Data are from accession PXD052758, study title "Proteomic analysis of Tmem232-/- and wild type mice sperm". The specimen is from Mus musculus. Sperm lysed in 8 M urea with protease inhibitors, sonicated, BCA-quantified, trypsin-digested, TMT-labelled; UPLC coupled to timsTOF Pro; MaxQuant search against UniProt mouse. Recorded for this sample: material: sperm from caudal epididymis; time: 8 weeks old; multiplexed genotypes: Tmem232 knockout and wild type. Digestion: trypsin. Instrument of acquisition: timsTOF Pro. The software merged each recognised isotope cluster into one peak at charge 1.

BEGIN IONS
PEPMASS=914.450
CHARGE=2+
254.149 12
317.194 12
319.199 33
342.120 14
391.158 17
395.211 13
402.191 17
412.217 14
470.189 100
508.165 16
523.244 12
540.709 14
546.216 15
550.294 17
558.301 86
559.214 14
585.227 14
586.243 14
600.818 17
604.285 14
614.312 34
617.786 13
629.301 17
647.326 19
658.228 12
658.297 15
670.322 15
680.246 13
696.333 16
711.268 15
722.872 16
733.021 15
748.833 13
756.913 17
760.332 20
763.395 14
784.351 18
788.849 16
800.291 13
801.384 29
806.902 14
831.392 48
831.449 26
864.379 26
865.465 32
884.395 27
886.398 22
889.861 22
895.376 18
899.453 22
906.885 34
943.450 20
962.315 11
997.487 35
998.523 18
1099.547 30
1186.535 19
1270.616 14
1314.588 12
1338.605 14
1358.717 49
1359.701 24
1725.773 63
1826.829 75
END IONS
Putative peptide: SQSVRPGADVTFIC(+47.98)TAK [weak]
What each peak is: y3 +TAK 319.20, y4 +C(+47.98) 470.19, y7 +TFI 831.39, y9++ +DV 523.24, y12 +PGA 1270.62, y14++ +VR 763.40, y15++ +S 806.90, b4 402.19, b5 +R 558.30, b10 997.49, b13 +TFI 1358.72, b12-H2O++ 614.31